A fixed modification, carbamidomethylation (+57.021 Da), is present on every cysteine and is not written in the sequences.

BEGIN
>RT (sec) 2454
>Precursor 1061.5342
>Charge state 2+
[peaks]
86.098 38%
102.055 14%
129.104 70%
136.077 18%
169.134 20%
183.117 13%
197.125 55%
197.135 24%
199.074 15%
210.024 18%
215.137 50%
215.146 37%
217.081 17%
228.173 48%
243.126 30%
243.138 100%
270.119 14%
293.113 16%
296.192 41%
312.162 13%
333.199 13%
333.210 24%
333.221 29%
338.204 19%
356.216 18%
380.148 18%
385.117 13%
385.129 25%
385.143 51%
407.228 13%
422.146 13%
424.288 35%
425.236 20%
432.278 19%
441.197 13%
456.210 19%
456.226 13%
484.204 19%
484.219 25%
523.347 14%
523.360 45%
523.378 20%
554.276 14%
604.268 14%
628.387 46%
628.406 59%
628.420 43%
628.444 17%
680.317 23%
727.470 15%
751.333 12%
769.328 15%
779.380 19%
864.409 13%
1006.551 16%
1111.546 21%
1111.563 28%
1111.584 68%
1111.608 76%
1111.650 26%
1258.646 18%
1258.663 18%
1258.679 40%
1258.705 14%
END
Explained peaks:
mz,ion
333.210,y3
432.278,y4
628.406,y6
727.470,y7
1111.608,y11
1258.663,y12
243.138,b2
356.216,b3
864.409,b7
338.204,b3-H2O
425.236,b4-H2O
554.276,b5-H2O
102.055,a1
215.137,a2
424.288,internal PVVK
484.204,internal PGDDV
523.360,internal PVVKV
86.098,imm(L/I)
136.077,imm(Y)
Hits:
#1 ELLSEYEFPGDDVPVVKVS (90%)
Molecular formula: C97H148N20O33 | Theoretical neutral mass: 2121.0518 Da | Mass error: +1.0 ppm | Bond coverage: 8 of 18 | Protein match: Elongation factor Tu (tuf, A0ABN8UYK9) | Residues: 158-176 | Precursor neutral mass: 2121.054 Da

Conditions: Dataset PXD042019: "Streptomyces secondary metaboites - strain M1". This one is from Streptomyces globisporus. Sample details: strain: M1 (rhizosphere isolate); material: mycelium (intracellular proteins); time: 3 days; extract: tryptic/Lys-C peptides of TCA-precipitated protein. Proteolytic enzyme: trypsin. Note that the instrument was TripleTOF 5600.